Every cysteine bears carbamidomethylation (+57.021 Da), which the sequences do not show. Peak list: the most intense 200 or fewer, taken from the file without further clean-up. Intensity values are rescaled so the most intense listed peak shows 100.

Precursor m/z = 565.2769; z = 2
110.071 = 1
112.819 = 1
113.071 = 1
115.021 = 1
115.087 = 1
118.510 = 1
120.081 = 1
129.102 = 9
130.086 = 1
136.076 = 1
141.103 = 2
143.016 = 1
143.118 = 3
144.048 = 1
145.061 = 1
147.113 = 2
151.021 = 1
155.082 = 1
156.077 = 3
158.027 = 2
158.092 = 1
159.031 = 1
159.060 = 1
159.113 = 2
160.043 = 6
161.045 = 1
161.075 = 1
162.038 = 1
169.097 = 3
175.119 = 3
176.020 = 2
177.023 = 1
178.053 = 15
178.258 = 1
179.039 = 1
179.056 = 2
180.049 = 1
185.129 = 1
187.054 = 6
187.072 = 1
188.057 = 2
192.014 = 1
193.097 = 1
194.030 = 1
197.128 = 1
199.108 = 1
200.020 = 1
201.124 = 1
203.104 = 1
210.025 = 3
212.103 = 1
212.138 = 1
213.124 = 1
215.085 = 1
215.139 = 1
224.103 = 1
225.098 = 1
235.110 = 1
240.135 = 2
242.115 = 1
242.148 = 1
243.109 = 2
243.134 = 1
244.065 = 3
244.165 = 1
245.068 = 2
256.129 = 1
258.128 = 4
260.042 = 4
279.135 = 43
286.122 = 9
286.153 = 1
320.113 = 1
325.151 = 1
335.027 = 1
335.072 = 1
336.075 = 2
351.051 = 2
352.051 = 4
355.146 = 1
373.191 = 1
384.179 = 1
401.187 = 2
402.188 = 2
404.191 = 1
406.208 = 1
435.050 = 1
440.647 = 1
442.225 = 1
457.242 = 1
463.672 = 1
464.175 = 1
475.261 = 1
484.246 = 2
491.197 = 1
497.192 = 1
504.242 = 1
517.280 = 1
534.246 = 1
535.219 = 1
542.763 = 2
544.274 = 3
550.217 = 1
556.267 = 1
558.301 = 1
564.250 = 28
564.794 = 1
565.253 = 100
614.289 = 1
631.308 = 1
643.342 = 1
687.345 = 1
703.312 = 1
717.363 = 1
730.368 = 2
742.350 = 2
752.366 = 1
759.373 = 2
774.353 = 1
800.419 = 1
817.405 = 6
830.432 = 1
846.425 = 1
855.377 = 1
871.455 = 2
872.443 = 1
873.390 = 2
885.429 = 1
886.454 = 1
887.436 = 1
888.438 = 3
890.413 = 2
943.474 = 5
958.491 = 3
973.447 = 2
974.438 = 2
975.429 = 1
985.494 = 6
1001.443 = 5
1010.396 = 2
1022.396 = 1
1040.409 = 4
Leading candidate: GSPASSVSTLSH 90%
Mass error: -1.7 ppm
Cleavages seen: 10 of 11
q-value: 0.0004
Organism: Mus musculus
Precursor neutral mass: 1128.539 Da
Fragment matches:
imm H 110.071
b2 145.061
y1 156.077
b3-H2O 224.103
y2-H2O 225.098
b3 242.115
y2 243.109
y4 457.242
y10-H2O++ 484.246
y5 544.274
prec-H2O++ 556.267
y6 643.342
y7 730.368
b9 774.353
y8 817.405
b10 887.436
y9 888.438
y10 985.494

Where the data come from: The sample was obtained from Mus musculus. Conditions of this sample: strain: EGFP-SSC cell line; material: spermatogonial stem cell lysate; treatment: H3S10ph peptide bait; time: 48 h differentiation co-culture; extract: biotin-streptavidin peptide pull-down, on-bead digest. The protein sample was treated with trypsin for digestion. Acquired on Orbitrap Fusion Lumos. Where isotope peaks gave a fragment's charge, it was converted to its singly charged m/z.